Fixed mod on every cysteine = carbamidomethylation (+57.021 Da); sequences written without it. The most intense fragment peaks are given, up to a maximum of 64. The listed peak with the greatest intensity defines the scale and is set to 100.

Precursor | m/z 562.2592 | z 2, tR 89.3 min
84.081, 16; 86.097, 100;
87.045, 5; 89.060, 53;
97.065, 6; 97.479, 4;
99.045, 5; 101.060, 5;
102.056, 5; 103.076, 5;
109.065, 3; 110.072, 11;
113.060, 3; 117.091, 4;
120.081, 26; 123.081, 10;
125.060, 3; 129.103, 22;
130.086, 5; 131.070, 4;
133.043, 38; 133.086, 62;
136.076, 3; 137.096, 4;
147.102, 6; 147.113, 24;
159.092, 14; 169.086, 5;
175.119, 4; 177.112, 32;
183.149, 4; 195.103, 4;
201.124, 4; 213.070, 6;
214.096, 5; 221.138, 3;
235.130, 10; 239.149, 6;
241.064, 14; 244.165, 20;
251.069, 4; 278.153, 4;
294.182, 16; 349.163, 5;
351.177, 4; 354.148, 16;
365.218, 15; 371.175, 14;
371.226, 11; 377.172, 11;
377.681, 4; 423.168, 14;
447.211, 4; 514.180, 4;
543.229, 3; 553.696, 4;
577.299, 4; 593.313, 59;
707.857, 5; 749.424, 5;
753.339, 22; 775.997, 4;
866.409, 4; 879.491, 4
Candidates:
- CPICPMAFK [0.98]
Elemental formula: C49H78N12O12S3
Precursor error: +1.3 ppm
Matched intensity: 46%
Order taken from the database: C1-I3, P5-M6
Peak assignments:
84.081, 16 [K-NH3 immonium]; 86.097, 100 [L/I immonium];
87.045, 5 [n/a]; 89.060, 53 [n/a];
97.065, 6 [n/a]; 97.479, 4 [n/a];
99.045, 5 [n/a]; 101.060, 5 [n/a];
102.056, 5 [n/a]; 103.076, 5 [n/a];
109.065, 3 [n/a]; 110.072, 11 [n/a];
113.060, 3 [n/a]; 117.091, 4 [n/a];
120.081, 26 [F immonium]; 123.081, 10 [n/a];
125.060, 3 [n/a]; 129.103, 22 [y1-H2O];
130.086, 5 [y1-NH3]; 131.070, 4 [n/a];
133.043, 38 [a1]; 133.086, 62 [n/a];
136.076, 3 [n/a]; 137.096, 4 [n/a];
147.102, 6 [n/a]; 147.113, 24 [y1];
159.092, 14 [n/a]; 169.086, 5 [n/a];
175.119, 4 [n/a]; 177.112, 32 [n/a];
183.149, 4 [n/a]; 195.103, 4 [n/a];
201.124, 4 [n/a]; 213.070, 6 [n/a];
214.096, 5 [n/a]; 221.138, 3 [n/a];
235.130, 10 [n/a]; 239.149, 6 [n/a];
241.064, 14 [n/a]; 244.165, 20 [n/a];
251.069, 4 [n/a]; 278.153, 4 [n/a];
294.182, 16 [y2]; 349.163, 5 [n/a];
351.177, 4 [n/a]; 354.148, 16 [n/a];
365.218, 15 [y3]; 371.175, 14 [b3];
371.226, 11 [n/a]; 377.172, 11 [y6^2];
377.681, 4 [n/a]; 423.168, 14 [n/a];
447.211, 4 [n/a]; 514.180, 4 [n/a];
543.229, 3 [n/a]; 553.696, 4 [n/a];
577.299, 4 [n/a]; 593.313, 59 [y5];
707.857, 5 [n/a]; 749.424, 5 [n/a];
753.339, 22 [y6]; 775.997, 4 [n/a];
866.409, 4 [n/a]; 879.491, 4 [n/a]

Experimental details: Sample source (organism): Homo sapiens. Sample details: strain: U2OS; treatment: untreated; time: 0 h; extract: His10-SUMO-2 conjugate purification (denaturing). Proteins were cut into peptides with trypsin. Which fragmentation method? HCD.